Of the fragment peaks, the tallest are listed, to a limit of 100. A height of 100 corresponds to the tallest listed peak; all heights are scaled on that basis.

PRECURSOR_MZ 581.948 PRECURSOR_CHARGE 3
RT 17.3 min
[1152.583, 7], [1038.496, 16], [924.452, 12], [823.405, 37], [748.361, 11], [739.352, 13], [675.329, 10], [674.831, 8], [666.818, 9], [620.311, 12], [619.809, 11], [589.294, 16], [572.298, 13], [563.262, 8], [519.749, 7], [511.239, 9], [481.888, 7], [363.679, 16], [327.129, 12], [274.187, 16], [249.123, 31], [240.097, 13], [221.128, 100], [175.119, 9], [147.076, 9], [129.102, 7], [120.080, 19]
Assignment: TFEQSINTPHGEEVR
Confidence in the match: 99%
Mods: none
Elemental formula: C74H114N22O27
Cleavages seen: 9 of 14
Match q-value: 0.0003
Precursor neutral mass: 1742.822 Da
Residues whose order the peaks leave open: T1-F2, E3-Q4, S5-I6, G11-E13
Assignments:
| m/z | ion |
|---|---|
| 221.128 | a2 |
| 823.405 | y7 |
| 249.123 | b2 |
| 120.080 | immonium F |
| 1038.496 | y9 |
| 589.294 | y5 |
| 274.187 | y2 |
| 363.679 | y6++ |
| 739.352 | y13-H2O++ |
| 924.452 | y8 |
| 620.311 | y11++ isotope |
| 748.361 | y13++ |
| 619.809 | y11++ |
| 675.329 | y12-NH3++ |
| 511.239 | y9-NH3++ |
| 175.119 | y1 |
| 674.831 | y12-H2O++ |
| 519.749 | y9++ |

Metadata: Sample details: material: biological traces on historical clothing; extract: SDS-PAGE single band, trypsin digest. The peptides come from proteins digested with trypsin. What were the spectra measured on? Orbitrap Astral.